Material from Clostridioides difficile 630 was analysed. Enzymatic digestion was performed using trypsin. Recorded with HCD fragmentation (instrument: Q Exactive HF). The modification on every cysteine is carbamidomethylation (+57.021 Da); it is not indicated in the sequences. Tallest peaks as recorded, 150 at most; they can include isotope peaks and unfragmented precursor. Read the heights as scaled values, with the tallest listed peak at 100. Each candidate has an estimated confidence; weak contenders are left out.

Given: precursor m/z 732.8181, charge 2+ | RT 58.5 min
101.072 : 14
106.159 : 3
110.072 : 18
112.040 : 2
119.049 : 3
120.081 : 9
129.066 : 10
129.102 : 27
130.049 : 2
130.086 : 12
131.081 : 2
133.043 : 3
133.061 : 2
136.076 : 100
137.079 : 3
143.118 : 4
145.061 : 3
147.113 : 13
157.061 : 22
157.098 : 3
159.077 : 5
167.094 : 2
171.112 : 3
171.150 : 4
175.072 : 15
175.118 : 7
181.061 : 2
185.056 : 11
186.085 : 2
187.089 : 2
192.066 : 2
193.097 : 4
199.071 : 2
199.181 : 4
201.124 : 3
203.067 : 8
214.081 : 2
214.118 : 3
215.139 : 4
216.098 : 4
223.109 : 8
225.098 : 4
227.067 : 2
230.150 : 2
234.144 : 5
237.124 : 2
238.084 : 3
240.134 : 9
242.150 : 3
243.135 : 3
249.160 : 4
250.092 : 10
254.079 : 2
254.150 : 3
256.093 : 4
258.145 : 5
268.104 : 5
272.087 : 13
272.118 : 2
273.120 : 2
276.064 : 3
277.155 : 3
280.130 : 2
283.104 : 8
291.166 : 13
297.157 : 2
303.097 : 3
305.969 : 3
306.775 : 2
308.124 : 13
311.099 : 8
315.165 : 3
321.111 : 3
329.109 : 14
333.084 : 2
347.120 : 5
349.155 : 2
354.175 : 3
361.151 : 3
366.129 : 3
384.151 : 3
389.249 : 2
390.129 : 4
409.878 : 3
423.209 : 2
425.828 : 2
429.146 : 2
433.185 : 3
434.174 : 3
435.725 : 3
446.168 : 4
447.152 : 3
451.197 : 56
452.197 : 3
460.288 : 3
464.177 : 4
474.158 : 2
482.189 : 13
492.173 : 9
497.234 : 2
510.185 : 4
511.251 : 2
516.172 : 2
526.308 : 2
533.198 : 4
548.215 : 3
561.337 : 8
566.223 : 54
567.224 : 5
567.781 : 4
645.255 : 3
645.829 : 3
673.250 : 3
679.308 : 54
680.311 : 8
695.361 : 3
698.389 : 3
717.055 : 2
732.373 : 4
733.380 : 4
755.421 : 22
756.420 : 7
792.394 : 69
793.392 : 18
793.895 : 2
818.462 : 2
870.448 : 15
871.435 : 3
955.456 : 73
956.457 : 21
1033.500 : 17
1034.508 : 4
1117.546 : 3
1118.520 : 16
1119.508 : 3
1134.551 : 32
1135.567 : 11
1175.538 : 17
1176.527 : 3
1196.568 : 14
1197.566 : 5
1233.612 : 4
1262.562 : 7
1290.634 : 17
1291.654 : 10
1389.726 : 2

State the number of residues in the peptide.
A total of 13 residues.

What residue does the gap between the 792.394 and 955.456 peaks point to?
The peaks are 163.062 apart, matching tyrosine (Y) with residue mass 163.063.

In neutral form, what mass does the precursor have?
The m/z less the proton mass (1.00728), all multiplied by 2, is 1463.622 Da.

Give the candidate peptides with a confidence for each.
* N[+0.9840]SSGYYLIDCGSK (0.99)

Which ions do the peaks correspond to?
136.08 = Imm-Y, 955.46 = y8, 792.39 = y7, 451.20 = y4, 679.31 = y6, 566.22 = y5, 129.10 = y1-H2O, 956.46 = y8 13C, 793.39 = y7 13C, 1175.54 = y10, 1118.52 = y9, 175.07 = a2, 329.11 = b4-H2O, 482.19 = a5, 291.17 = y3, 147.11 = y1, 272.09 = b3-H2O, 308.12 = int SGY, 130.09 = y1-NH3, 185.06 = b2-H2O, 492.17 = b5-H2O, 680.31 = y6 13C, 203.07 = b2, 1262.56 = y11, 234.14 = y2, 347.12 = b4, 567.22 = y5 13C, 510.19 = b5, 446.17 = int IDCG, 249.16 = int YL-CO, 452.20 = y4 13C, 645.26 = a6, 277.16 = int YL, 133.04 = Imm-C(cam), 137.08 = Imm-Y 13C, 548.22 = y5-H2O, 673.25 = b6, 276.06 = int DC, 145.06 = int SG, 433.19 = y4-H2O, 434.17 = y4-NH3, 333.08 = int DCG

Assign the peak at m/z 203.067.
Ion b2 is the peak at m/z 203.067: the first 2 residues (NS), charge 1+.

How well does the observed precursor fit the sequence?
Theoretical m/z 732.8192; mass error -1.5 ppm.

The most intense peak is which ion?
At m/z 136.076: Imm-Y, corresponding to the immonium ion of tyrosine.

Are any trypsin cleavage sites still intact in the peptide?
Count: 0.